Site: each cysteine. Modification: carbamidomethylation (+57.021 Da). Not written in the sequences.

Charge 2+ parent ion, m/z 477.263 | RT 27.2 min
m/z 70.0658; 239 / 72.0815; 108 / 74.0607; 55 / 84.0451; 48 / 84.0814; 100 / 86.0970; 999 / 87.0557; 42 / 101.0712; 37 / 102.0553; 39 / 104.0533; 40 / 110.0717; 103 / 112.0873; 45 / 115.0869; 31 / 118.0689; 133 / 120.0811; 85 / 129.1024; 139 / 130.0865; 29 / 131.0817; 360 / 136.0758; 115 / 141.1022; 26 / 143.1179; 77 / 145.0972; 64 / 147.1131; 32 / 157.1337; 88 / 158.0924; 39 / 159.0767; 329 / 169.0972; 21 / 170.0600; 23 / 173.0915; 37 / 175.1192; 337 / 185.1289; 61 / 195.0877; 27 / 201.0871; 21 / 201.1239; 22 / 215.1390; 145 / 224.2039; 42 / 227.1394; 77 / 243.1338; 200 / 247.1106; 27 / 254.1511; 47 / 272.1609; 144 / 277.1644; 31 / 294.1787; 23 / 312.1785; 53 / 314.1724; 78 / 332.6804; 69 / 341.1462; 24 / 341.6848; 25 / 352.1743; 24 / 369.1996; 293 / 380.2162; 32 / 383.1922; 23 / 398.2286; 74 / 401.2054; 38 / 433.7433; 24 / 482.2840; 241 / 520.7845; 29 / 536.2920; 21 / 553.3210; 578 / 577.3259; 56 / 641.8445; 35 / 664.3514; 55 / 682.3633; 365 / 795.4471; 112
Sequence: SALEALGHR (prob. 99%)
Formula: C40H68N14O13
Calculated monoisotopic mass: 952.5090 Da
Bonds covered: 8 of 8
Explained peaks:
ion	m/z
imm E-H2O	84.0451
imm L/I	86.0970
imm E	102.0553
imm H	110.0717
imm R-NH3	112.0873
a2	131.0817
int. AL-CO	157.1337
y1-NH3	158.0924
b2	159.0767
int. EA-CO	173.0915
y1	175.1192
int. AL	185.1289
int. GH	195.0877
int. EA	201.0871
int. LE-CO	215.1390
int. LE	243.1338
b3-H2O	254.1511
b3	272.1609
y5^2+	277.1644
y2	312.1785
int. ALE	314.1724
y6-H2O^2+	332.6804
y6^2+	341.6848
y3-NH3	352.1743
y3	369.1996
b4-H2O	383.1922
y7^2+	398.2286
b4	401.2054
y8^2+	433.7433
y4	482.2840
y5-NH3	536.2920
y5	553.3210
y6-H2O	664.3514
y6	682.3633
y7	795.4471

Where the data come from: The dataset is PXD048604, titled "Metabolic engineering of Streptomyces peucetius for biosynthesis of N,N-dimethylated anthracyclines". Sampled organism(s): Streptomyces peucetius subsp. caesius. Proteins were proteolysed with trypsin. Fragmentation: HCD; instrument: Q Exactive HF.